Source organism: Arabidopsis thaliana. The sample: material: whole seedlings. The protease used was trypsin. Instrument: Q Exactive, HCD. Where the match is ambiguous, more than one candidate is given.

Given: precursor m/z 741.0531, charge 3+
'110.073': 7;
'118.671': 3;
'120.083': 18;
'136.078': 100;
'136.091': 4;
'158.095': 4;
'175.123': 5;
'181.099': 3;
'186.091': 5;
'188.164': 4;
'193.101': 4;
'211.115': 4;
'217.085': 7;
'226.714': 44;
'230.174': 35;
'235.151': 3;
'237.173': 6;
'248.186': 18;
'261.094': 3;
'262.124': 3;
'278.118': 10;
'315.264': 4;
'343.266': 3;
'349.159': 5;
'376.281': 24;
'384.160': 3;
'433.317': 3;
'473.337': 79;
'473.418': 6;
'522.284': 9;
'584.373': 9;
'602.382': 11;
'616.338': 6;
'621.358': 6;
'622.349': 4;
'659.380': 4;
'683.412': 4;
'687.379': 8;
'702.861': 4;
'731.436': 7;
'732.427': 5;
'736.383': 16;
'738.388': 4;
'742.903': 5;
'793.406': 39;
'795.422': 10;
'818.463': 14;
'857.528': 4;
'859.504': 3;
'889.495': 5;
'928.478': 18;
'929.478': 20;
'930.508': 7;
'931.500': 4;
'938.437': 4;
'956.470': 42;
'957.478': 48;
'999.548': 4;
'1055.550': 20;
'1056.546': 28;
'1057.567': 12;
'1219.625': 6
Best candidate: (tmt)-YEVDGYVYNASEEPK(tmt) (prob. 75%); (tmt)-YEVDGYVYNSAEEPK(tmt) (prob. 25%)
Precursor neutral mass: 2220.137 Da
Labelled peaks, assuming the first: 136.078 (Y immonium), 158.095 (NA-CO internal), 186.091 (NA internal), 217.085 (SE internal), 230.174 (cleaved tag), 237.173 (y2^2), 278.118 (YN internal), 349.159 (YNA internal), 376.281 (y1), 473.337 (y2), 522.284 (b2), 584.373 (y3-H2O), 602.382 (y3), 621.358 (b3), 731.436 (y4), 732.427 (y4+i), 736.383 (b4), 793.406 (b5), 818.463 (y5), 889.495 (y6), 928.478 (a6), 929.478 (a6+i), 956.470 (b6), 957.478 (b6+i), 1055.550 (b7)